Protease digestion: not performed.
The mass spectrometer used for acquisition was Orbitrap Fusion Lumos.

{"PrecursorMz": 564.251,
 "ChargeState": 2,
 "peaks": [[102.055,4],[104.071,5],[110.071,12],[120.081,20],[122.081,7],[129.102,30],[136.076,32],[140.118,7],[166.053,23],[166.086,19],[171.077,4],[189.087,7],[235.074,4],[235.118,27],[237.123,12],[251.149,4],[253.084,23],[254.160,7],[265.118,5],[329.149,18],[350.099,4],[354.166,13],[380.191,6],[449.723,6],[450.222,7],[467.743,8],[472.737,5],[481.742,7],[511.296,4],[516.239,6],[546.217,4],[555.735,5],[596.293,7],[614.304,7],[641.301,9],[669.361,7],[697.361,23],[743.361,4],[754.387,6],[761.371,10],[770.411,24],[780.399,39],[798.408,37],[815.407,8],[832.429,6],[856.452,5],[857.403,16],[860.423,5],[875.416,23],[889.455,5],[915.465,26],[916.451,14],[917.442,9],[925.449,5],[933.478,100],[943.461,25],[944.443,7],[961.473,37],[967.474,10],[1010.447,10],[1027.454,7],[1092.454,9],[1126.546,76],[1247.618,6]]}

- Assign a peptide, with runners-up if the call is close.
  HPHIEFNSM[+15.9949], very strong

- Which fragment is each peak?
  102.055 (E immonium); 110.071 (H immonium); 120.081 (F immonium); 166.053 (y1); 189.087 (y2-CH4SO); 235.074 (y2-H2O); 235.118 (b2); 253.084 (y2); 350.099 (y3-NH3); 354.166 (b3-H2O); 380.191 (int. HIE); 555.735 (p-NH3++); 596.293 (b5-H2O); 614.304 (b5); 743.361 (b6-H2O); 761.371 (b6); 857.403 (b7-H2O); 875.416 (b7); 944.443 (b8-H2O)

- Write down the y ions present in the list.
  y1 and y2.

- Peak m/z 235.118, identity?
  That peak, m/z 235.118, is b2: the first 2 residues (HP), charge 1+.

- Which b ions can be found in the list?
  b2, b5, b6 and b7.